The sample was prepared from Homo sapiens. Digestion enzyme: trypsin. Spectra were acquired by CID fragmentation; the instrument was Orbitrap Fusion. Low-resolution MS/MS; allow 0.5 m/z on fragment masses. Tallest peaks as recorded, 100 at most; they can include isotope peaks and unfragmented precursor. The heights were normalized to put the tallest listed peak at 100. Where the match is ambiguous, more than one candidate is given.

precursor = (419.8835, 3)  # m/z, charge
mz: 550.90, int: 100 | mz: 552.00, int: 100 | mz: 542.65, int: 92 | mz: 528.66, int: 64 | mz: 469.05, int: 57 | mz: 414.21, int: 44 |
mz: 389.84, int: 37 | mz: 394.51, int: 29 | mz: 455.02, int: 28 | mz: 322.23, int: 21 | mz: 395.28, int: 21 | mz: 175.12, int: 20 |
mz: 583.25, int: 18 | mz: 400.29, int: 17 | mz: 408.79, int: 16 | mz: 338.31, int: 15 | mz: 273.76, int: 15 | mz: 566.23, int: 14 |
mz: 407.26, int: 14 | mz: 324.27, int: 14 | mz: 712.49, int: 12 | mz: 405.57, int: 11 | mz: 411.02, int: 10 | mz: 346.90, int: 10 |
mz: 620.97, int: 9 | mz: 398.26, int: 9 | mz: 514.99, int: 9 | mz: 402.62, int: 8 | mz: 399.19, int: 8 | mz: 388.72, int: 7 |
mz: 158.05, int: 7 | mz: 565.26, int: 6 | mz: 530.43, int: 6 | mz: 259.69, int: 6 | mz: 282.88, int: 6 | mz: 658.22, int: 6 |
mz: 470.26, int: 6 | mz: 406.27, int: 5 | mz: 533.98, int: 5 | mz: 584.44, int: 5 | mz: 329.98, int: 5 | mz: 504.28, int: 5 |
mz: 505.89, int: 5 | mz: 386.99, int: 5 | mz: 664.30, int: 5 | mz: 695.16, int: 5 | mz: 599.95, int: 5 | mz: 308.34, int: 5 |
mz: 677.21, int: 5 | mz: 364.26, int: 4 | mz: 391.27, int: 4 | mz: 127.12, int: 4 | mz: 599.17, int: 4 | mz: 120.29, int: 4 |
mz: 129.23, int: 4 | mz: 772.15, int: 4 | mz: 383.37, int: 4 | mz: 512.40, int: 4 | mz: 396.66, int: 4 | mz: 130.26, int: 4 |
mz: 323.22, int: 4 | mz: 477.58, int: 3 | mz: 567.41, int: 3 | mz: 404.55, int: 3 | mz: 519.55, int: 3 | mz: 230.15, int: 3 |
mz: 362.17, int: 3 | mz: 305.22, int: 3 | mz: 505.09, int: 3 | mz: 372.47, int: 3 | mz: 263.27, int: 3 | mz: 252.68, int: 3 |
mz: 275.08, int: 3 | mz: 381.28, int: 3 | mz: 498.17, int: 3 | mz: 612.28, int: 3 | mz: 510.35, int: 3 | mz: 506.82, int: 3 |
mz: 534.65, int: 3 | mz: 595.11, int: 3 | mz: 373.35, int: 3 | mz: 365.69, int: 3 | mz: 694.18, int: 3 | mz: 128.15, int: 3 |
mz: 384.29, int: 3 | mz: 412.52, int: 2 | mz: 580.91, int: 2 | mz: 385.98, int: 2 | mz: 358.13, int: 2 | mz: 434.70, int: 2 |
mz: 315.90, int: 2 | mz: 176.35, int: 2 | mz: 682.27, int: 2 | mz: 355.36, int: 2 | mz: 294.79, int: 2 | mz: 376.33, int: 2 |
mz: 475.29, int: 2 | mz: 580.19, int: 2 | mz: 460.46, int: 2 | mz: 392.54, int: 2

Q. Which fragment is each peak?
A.
m/z 175.12: y1 +R
m/z 322.23: y2 +F
m/z 583.25: y4 +NF
m/z 712.49: y5 +E
m/z 273.76: b2++ +(tmt)-C(cam)R
m/z 338.31: b3++ +E
m/z 542.65: b6++ +NFF
m/z 566.23: y4-NH3
m/z 469.05: y3 or b5++
m/z 414.21: precursor-H2O+++
m/z 567.41: y4-NH3 isotope
m/z 584.44: y4 isotope

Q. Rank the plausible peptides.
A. (tmt)-C(cam)RENFFR
Confidence: 0.99

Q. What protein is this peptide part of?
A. Laminin subunit gamma-1 (LAMC1, P11047), residues 382 to 388.